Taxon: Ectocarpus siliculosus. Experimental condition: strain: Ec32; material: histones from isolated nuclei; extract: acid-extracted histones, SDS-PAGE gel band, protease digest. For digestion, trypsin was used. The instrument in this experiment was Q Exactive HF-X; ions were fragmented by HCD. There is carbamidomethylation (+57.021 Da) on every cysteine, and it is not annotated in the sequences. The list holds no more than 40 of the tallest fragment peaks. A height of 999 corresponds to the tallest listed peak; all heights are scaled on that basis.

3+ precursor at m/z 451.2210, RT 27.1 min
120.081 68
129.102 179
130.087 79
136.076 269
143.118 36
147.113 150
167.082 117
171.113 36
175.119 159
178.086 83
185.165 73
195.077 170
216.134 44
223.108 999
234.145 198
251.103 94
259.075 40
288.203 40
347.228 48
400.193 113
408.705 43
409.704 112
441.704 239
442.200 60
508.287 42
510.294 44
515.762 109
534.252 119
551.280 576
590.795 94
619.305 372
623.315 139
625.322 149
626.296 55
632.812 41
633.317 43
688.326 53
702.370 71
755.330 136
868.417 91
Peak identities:
y1-H2O	129.102
y1-NH3	130.087
Y immonium	136.076
y1	147.113
y2-H2O	216.134
a2	223.108
y2	234.145
b2	251.103
y3	347.228
y7-H2O^2	400.193
y9^2	515.762
y10^2	551.280
y11^2	632.812
y11^2 13C	633.317
y6	702.370
Sequences that fit: {"SYAGRDPEELSK": "secure, 99%"}
Mods: none; Chemical formula: C57H90N16O22; Monoisotopic mass: 1350.6416 Da; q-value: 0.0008; Protein: Similar to Chalcone Isomerase (CHI, D7G2G9); Protein positions: 92-103; Species: Ectocarpus siliculosus